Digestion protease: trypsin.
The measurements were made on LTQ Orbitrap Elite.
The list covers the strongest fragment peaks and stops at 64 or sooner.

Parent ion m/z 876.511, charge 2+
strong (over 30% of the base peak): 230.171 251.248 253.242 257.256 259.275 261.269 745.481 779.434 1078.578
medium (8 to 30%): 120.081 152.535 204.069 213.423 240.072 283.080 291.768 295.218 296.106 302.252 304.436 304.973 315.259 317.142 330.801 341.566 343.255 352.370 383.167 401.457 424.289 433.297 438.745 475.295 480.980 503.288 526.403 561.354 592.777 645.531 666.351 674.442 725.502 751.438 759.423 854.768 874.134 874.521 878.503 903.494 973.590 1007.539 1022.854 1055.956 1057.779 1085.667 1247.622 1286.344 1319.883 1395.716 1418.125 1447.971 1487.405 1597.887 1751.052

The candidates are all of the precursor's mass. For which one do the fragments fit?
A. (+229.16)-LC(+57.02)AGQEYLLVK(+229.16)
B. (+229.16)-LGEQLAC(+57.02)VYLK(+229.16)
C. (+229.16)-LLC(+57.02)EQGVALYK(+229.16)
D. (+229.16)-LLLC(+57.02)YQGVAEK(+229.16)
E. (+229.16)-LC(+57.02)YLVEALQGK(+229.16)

E fits best.

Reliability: firm
Identified fragments: whole tag at 230.171, b4 at 779.434, b7 at 1078.578, y5 at 745.481, b5 at 878.503, b6 at 1007.539, b2 at 503.288, b3 at 666.351, b1 at 343.255, a4 at 751.438, y4 at 674.442, y3 at 561.354, y6 at 874.521, y7 at 973.590, a2 at 475.295, y2 at 433.297, a1 at 315.259